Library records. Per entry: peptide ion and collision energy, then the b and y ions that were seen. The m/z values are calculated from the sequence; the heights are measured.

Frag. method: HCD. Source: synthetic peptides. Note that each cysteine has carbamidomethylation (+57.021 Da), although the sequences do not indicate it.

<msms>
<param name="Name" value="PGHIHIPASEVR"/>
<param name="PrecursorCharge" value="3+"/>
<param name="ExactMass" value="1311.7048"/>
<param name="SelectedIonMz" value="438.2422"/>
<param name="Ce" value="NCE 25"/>
<mz_values>155.081 175.119 271.645 274.187 292.140 328.187 329.680 376.714 386.222 403.230 405.224 412.232 454.751 490.262 520.270 542.283 561.299 579.823 608.333 655.367 658.352 771.436 908.495</mz_values>
<intensity_values>2 3 27 7 4 38 100 1 4 1 6 3 1 12 2 51 12 4 8 25 83 2 1</intensity_values>
<annotation>"b2" "y1" "b5++" "y2" "b3" "b6++" "y6++" "b7++" "y7++" "y3" "b4" "b8++" "y8++" "y4" "b10++" "b5" "y5" "y10++" "y11++" "b6" "y6" "y7" "y8"</annotation>
</msms>

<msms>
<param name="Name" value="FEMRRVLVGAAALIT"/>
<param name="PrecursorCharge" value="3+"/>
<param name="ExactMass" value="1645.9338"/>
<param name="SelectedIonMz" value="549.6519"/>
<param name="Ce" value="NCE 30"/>
<mz_values>120.066 233.150 580.324 615.842 651.361 707.903 750.440 764.445 1301.715 1414.799</mz_values>
<intensity_values>19 6 1 7 56 100 9 24 1 1</intensity_values>
<annotation>"y1" "y2" "b10++" "b11++" "b12++" "b13++" "y14++" "b14++" "b12" "b13"</annotation>
</msms>

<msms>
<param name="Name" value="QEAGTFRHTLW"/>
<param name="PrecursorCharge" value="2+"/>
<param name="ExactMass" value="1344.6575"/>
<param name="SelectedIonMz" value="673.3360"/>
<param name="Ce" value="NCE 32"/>
<mz_values>205.097 258.108 318.181 329.146 464.225 480.756 509.267 514.749 544.785 556.288 571.291 609.307 712.389 790.384 859.457 927.443 960.505 1017.526 1028.491 1088.564 1141.575 1217.606</mz_values>
<intensity_values>32 27 18 12 6 2 3 18 9 7 23 4 11 7 20 10 13 51 7 100 5 11</intensity_values>
<annotation>"y1" "b2" "y2" "b3" "b8++" "y7++" "y8++" "b9++" "y9++" "y4" "b10++" "y10++" "y5" "b7" "y6" "b8" "y7" "y8" "b9" "y9" "b10" "y10"</annotation>
</msms>

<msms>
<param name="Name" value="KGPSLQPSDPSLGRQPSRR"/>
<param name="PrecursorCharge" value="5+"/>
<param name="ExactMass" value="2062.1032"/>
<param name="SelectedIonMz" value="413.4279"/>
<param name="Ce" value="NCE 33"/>
<mz_values>175.119 186.124 242.150 283.176 322.185 352.872 370.208 385.223 400.236 423.565 428.747 452.576 483.293 484.927 515.305 528.805 549.293 577.331 594.319 611.351 634.845 643.363 678.361</mz_values>
<intensity_values>63 4 2 2 1 2 23 100 2 4 5 9 38 35 2 17 2 91 3 4 10 2 27</intensity_values>
<annotation>"y1" "b2" "b5++" "b3" "y5++" "y9+++" "b4" "y10+++" "y6++" "y11+++" "y7++" "y12+++" "b5" "y13+++" "y4" "y9++" "b16+++" "y10++" "y16+++" "b6" "y11++" "y5" "y12++"</annotation>
</msms>

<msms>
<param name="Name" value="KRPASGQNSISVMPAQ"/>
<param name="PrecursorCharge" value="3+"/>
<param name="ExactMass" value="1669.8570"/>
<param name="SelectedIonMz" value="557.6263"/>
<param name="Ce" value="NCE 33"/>
<mz_values>147.076 218.114 285.203 315.166 420.228 463.744 520.286 563.802 613.336 678.856 725.405 727.383 771.888 839.448 926.480 1225.665</mz_values>
<intensity_values>100 11 1 27 2 5 5 9 17 14 2 4 2 3 2 2</intensity_values>
<annotation>"y1" "y2" "b2" "y3" "b8++" "b9++" "b10++" "b11++" "b12++" "b13++" "b7" "b14++" "y15++" "b8" "b9" "b12"</annotation>
</msms>

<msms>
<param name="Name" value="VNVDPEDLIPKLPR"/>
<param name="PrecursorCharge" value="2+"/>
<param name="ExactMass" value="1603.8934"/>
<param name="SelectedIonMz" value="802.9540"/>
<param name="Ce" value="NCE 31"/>
<mz_values>175.119 214.119 272.172 313.187 385.256 428.214 589.351 610.404 646.864 696.398 723.488 753.420 836.572 951.599 995.504 1080.641 1177.694 1292.721 1391.789</mz_values>
<intensity_values>4 65 24 9 3 12 67 100 14 8 20 4 14 14 3 5 93 21 4</intensity_values>
<annotation>"y1" "b2" "y2" "b3" "y3" "b4" "y10++" "y5" "y11++" "y12++" "y6" "y13++" "y7" "y8" "b9" "y9" "y10" "y11" "y12"</annotation>
</msms>

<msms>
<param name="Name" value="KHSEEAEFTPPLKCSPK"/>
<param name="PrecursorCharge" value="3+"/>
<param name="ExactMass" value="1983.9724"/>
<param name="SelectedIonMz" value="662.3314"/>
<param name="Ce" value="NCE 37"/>
<mz_values>147.113 244.166 266.161 331.198 341.661 353.193 406.183 415.234 463.760 479.717 491.228 514.284 530.241 611.278 619.323 682.315 732.407 811.358 829.460 860.417 926.513 958.427 1027.560 1059.474 1174.629 1303.672</mz_values>
<intensity_values>8 22 15 9 4 2 8 31 72 4 22 4 3 6 25 11 17 31 83 2 100 18 9 11 4 2</intensity_values>
<annotation>"y1" "y2" "b2" "y3" "b6++" "b3" "b7++" "y7++" "y8++" "b8++" "y4" "y9++" "b9++" "b5" "y5" "b6" "y6" "b7" "y7" "y15++" "y8" "b8" "y9" "b9" "y10" "y11"</annotation>
</msms>

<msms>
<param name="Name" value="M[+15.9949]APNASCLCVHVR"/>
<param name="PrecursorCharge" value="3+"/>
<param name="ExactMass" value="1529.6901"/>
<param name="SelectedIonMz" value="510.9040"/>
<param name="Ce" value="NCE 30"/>
<mz_values>175.119 219.080 274.187 411.246 472.234 515.750 551.268 608.290 656.816 670.345 692.335 783.429 943.460 1030.492 1101.529 1215.572</mz_values>
<intensity_values>23 30 6 26 5 13 21 19 100 36 6 21 14 19 18 4</intensity_values>
<annotation>"y1" "b2" "y2" "y3" "y7++" "y8++" "y9++" "y10++" "y11++" "y5" "y12++" "y6" "y7" "y8" "y9" "y10"</annotation>
</msms>